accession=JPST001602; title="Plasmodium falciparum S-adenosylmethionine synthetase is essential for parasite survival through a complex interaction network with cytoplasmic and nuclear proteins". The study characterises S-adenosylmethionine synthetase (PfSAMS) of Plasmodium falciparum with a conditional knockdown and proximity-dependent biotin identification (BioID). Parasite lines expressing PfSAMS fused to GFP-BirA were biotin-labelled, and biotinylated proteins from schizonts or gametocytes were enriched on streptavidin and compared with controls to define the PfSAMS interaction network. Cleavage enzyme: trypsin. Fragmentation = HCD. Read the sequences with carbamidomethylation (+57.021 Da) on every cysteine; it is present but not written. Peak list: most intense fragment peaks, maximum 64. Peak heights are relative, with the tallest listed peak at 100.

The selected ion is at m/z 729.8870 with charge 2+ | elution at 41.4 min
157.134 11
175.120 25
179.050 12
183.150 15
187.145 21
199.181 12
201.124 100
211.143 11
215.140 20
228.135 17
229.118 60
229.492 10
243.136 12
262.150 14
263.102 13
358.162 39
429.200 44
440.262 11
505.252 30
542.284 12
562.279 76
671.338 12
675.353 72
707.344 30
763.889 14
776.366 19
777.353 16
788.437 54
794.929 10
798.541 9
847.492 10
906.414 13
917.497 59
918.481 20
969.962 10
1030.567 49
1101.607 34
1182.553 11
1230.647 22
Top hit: DIEALELIGSGWR (99%)
Precursor error: +5.5 ppm; Precursor neutral mass: 1457.759 Da; Residues whose order the peaks leave open: D1-I2, S10-W12
What each peak is:
- a2, 201.124
- y5, 562.279
- y6, 675.353
- b2, 229.118
- y8, 917.497
- y7, 788.437
- y9, 1030.567
- b4, 429.200
- b3, 358.162
- y10, 1101.607
- y4, 505.252
- y1, 175.120
- y11, 1230.647
- int(IE-CO), 215.140
- int(IE), 243.136
- b5, 542.284